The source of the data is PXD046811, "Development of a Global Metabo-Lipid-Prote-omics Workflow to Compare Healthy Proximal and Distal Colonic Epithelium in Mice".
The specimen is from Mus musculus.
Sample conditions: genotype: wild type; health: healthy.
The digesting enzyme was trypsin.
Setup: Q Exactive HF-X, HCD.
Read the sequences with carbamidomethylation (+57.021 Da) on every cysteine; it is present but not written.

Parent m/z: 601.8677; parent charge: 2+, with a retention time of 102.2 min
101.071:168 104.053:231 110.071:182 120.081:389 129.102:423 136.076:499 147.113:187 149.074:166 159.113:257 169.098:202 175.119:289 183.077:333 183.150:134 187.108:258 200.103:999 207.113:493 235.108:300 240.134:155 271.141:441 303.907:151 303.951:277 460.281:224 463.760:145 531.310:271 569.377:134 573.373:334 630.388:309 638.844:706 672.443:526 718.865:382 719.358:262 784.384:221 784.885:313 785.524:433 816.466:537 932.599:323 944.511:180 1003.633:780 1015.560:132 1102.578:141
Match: AQAFLVLTALR
Assignment confidence: secure, 99%
Also possible: none close
Error: +2.1 ppm
Bond coverage: 6 of 10
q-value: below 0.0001
Precursor neutral mass: 1201.721 Da
Order not fixed by the main ion series: A1-Q2, L7-L10
Matched peaks:
101.071 168 imm Q
104.053 231 unassigned
110.071 182 unassigned
120.081 389 imm F
129.102 423 unassigned
136.076 499 unassigned
147.113 187 unassigned
149.074 166 unassigned
159.113 257 unassigned
169.098 202 unassigned
175.119 289 y_1
183.077 333 b_2-NH3
183.150 134 unassigned
187.108 258 unassigned
200.103 999 b_2
207.113 493 unassigned
235.108 300 unassigned
240.134 155 unassigned
271.141 441 b_3
303.907 151 unassigned
303.951 277 unassigned
460.281 224 unassigned
463.760 145 unassigned
531.310 271 unassigned
569.377 134 unassigned
573.373 334 y_5
630.388 309 unassigned
638.844 706 unassigned
672.443 526 y_6
718.865 382 unassigned
719.358 262 unassigned
784.384 221 unassigned
784.885 313 unassigned
785.524 433 y_7
816.466 537 unassigned
932.599 323 y_8
944.511 180 unassigned
1003.633 780 y_9
1015.560 132 unassigned
1102.578 141 unassigned